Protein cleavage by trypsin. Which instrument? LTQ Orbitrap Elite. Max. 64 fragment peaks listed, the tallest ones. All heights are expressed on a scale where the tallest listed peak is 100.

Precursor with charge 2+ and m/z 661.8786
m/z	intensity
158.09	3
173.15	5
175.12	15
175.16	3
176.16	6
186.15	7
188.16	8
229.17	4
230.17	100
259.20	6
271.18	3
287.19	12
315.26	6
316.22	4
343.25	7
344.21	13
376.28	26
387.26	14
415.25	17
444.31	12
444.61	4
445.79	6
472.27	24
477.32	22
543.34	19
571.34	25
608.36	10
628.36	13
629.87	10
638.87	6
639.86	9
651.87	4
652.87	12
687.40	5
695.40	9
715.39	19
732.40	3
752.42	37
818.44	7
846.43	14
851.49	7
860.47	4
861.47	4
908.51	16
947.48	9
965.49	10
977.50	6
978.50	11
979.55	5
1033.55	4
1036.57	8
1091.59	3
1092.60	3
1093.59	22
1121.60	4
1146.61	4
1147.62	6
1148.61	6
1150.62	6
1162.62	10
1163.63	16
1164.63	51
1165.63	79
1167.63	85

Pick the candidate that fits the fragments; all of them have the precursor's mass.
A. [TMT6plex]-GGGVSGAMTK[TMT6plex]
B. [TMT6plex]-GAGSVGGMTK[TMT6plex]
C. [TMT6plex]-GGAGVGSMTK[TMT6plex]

Candidate C, [TMT6plex]-GGAGVGSMTK[TMT6plex].

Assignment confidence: 0.99
Interpreted peaks: intact tag (230.17), a1 (259.20), b1 (287.19), a2 (316.22), b2 (344.21), y1 (376.28), a3 (387.26), b3 (415.25), b4 (472.27), y2 (477.32), a5 (543.34), b5 (571.34), y3 (608.36), b6 (628.36), parent-H2O++ (652.87), a7 (687.40), y4 (695.40), b7 (715.39), y5 (752.42), a8 (818.44), b8 (846.43), y6 (851.49), y7 (908.51), b9 (947.48), y8 (979.55), y9 (1036.57)